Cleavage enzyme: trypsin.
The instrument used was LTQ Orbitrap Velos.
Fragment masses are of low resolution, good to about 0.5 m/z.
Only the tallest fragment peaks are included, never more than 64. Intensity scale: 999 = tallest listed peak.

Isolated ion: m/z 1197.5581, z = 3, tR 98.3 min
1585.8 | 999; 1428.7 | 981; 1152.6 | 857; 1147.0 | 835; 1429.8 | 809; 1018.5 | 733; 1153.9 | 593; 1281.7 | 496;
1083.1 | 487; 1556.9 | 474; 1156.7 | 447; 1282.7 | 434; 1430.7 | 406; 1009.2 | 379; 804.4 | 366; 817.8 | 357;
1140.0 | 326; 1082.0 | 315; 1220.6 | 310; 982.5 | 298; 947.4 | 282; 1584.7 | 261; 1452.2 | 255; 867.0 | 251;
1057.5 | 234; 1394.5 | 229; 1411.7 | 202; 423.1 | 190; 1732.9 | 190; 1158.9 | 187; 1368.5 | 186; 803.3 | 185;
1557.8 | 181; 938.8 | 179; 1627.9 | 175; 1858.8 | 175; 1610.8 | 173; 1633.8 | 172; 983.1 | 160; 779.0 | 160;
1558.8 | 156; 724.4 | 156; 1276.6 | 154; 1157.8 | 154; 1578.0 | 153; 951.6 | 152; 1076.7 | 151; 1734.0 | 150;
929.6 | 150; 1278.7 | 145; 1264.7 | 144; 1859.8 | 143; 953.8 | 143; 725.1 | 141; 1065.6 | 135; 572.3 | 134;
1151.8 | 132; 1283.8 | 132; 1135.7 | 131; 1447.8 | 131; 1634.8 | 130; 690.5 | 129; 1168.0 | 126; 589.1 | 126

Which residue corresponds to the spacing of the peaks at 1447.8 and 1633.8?
It works out to 186.0, which fits tryptophan (W) (residue mass 186.1).

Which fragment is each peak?
690.5 [y6+], 804.4 [y7+], 951.6 [y8+], 1065.6 [y9+], 1152.6 [y10+], 1281.7 [y11+], 1428.7 [y12+], 1556.9 [y13+], 779.0 [y13++], 1627.9 [y14+], 1858.8 [y16+], 1368.5 [y24++], 1584.7 [y27++], 423.1 [b4+], 1276.6 [b11+], 1447.8 [b13+], 724.4 [b13++], 1633.8 [b14+], 817.8 [b14++], 1732.9 [b15+], 867.0 [b15++], 947.4 [b16++], 982.5 [b17++], 1082.0 [b19++], 1394.5 [b24++], 1140.0 [b30+++], 572.3 [y5-NH3+], 1264.7 [y11-NH3+], 1411.7 [y12-NH3+], 1610.8 [y14-NH3+], 1009.2 [b18-H2O++], 1282.7 [y11+ isotope], 1429.8 [y12+ isotope], 1557.8 [y13+ isotope], 1634.8 [b14+ isotope], 1734.0 [b15+ isotope], 1859.8 [y16+ isotope]

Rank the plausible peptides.
HGLDNYRGYSLGNWVC(+57.02)AAKFESNFNTQATNR
How sure: 0.99
Other contenders: nothing close